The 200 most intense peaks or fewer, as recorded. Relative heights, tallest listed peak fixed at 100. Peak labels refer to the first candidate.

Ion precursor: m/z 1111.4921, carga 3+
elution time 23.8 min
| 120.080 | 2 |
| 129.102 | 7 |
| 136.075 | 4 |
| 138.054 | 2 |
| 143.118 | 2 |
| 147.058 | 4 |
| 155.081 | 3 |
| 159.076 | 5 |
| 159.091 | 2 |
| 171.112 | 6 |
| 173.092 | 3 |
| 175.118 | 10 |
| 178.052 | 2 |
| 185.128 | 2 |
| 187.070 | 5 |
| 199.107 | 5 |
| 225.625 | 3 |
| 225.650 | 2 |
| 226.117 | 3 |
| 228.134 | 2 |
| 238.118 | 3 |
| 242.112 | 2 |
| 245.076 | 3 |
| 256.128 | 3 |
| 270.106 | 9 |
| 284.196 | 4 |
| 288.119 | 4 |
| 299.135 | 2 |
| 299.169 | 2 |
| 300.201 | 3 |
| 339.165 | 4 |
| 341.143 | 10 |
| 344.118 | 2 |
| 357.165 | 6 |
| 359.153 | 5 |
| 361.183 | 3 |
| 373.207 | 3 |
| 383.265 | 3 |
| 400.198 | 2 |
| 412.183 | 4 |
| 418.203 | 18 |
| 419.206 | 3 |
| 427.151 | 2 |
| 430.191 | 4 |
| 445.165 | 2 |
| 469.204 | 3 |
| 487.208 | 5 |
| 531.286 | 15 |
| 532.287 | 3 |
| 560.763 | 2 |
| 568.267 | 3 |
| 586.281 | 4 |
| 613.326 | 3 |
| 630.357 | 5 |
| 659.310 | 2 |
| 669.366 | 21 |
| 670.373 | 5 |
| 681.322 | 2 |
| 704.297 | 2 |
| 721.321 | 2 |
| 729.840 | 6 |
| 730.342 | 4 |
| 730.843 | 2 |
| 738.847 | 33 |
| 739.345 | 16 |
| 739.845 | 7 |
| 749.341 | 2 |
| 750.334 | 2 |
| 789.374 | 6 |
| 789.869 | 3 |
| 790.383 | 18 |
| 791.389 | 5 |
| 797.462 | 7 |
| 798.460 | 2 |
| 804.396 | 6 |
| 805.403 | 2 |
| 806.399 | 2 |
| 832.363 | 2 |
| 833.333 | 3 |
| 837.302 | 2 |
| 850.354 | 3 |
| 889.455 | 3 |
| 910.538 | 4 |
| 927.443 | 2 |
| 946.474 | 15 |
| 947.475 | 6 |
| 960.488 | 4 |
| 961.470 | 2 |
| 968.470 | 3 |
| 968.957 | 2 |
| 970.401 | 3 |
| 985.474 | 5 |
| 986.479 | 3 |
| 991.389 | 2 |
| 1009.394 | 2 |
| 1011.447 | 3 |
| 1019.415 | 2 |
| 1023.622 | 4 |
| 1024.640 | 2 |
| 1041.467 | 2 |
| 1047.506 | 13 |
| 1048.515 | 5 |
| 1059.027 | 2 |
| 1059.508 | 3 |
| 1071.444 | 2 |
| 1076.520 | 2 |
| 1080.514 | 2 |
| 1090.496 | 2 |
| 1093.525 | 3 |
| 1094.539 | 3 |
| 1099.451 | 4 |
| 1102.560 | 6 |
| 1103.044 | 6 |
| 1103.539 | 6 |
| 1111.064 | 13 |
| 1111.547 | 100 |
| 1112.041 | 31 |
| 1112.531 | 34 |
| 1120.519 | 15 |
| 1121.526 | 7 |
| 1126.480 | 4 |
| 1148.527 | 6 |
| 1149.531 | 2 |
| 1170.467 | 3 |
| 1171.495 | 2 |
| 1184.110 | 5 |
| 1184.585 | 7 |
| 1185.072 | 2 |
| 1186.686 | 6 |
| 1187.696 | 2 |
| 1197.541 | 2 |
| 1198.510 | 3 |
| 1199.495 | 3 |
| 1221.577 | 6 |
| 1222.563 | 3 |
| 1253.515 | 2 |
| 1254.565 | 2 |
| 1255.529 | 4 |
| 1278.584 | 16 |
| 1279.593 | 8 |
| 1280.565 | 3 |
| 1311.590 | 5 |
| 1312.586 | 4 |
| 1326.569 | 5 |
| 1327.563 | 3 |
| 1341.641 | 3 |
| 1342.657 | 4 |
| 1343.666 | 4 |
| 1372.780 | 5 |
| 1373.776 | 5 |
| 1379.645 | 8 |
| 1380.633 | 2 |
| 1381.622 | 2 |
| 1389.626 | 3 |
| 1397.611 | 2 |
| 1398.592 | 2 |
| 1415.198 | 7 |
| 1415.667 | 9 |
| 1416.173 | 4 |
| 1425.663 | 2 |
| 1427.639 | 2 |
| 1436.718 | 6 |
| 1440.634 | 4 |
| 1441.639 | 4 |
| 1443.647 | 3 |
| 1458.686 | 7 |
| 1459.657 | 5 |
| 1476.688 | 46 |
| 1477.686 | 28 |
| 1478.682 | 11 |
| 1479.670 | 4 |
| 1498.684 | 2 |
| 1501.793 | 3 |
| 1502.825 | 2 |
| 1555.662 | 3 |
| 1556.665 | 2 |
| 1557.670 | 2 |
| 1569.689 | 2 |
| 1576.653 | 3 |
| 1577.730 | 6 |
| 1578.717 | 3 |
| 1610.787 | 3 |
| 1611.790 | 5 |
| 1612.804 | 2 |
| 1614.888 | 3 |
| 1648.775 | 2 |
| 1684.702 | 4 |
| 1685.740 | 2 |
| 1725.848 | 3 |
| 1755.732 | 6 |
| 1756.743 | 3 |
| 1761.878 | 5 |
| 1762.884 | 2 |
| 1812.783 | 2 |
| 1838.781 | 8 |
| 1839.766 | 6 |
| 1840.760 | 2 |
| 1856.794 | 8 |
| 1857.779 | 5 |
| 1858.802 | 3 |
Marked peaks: 175.118 y(1) +R, 361.183 y(3) +GE, 418.203 y(4) +G, 531.286 y(5) +L, 630.357 y(6) +V, 790.383 y(7) +C(cam), 889.455 y(8) +V, 946.474 y(9) +G, 1120.519 y(10) +C(pam), 560.763 y(10)++, 1221.577 y(11) +T, 1278.584 y(12) +G, 1379.645 y(13) +T, 1476.688 y(14) +P, 738.847 y(14)++, 1577.730 y(15) +T, 789.374 y(15)++, 1648.775 y(16) +A, 1011.447 y(19)++ +EDE, 187.070 b(2) +DA, 288.119 b(3) +T, 359.153 b(4) +A, 430.191 b(5) +A, 487.208 b(6) +G, 586.281 b(7) +V, 749.341 b(8) +Y, 985.474 b(10) +VH, 1148.527 b(11) +Y, 1311.590 b(12) +Y, 1440.634 b(13) +E, 1555.662 b(14) +D, 1684.702 b(15) +E, 1755.732 b(16) +A, 1856.794 b(17) +T, 400.198 y(4)-H2O, 613.326 y(6)-NH3, 681.322 y(13)-H2O++, 1458.686 y(14)-H2O, 1459.657 y(14)-NH3, 729.840 y(14)-H2O++, 1443.647 y(26)-NH3++, 270.106 b(3)-H2O, 341.143 b(4)-H2O, 412.183 b(5)-H2O, 469.204 b(6)-H2O, 568.267 b(7)-H2O, 1838.781 b(17)-H2O, 159.076 a(2), 143.118 internal LG-CO, 155.081 internal AT-H2O, 171.112 internal LG, 173.092 internal AT, 199.107 internal TP, 228.134 internal AGV, 238.118 internal PTG-H2O, 245.076 internal ED, 256.128 internal PTG, 299.169 internal AAGV, 136.075 imm Y, 419.206 y(4) isotope, 532.287 y(5) isotope, 730.342 y(14)-H2O++ isotope, 730.843 y(14)-H2O++ 2nd isotope, 739.345 y(14)++ isotope, 739.845 y(14)++ 2nd isotope, 789.869 y(15)++ isotope, 791.389 y(7) isotope, 947.475 y(9) isotope, 986.479 b(10) isotope, 1121.526 y(10) isotope, 1149.531 b(11) isotope, 1279.593 y(12) isotope, 1312.586 b(12) isotope, 1441.639 b(13) isotope, 1477.686 y(14) isotope, 1478.682 y(14) 2nd isotope, 1556.665 b(14) isotope, 1557.670 b(14) 2nd isotope, 1756.743 b(16) isotope
Best hit: DATAAGVYVHYYEDEATPTGTC(pam)GVC(cam)VLGGER (confidence 0.90)
Modified residues: propionamide on C22 and carbamidomethylation on C25; Error: -6.5 ppm; Intensity explained: 48%; Bond coverage: 27 of 30; Protein's organism: Arabidopsis thaliana; Order taken from the database: D1-A2, V9-H10, G29-E30

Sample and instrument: Sample from Arabidopsis thaliana. The study looks for proteins that interact with QQS during Arabidopsis pollen development. Anther proteins from wild type and from plants overexpressing tagged QQS (35S:QQS-Flag or 35S:QQS-GFP) at flower stages 12-15 were immunoprecipitated with anti-Flag or GFP-Trap beads and analysed by mass spectrometry. Recorded for this sample: material: anthers; time: flower stage 12-15; extract: immunoprecipitate. Cleaved with trypsin. Mass spectrometer LTQ, fragmentation HCD.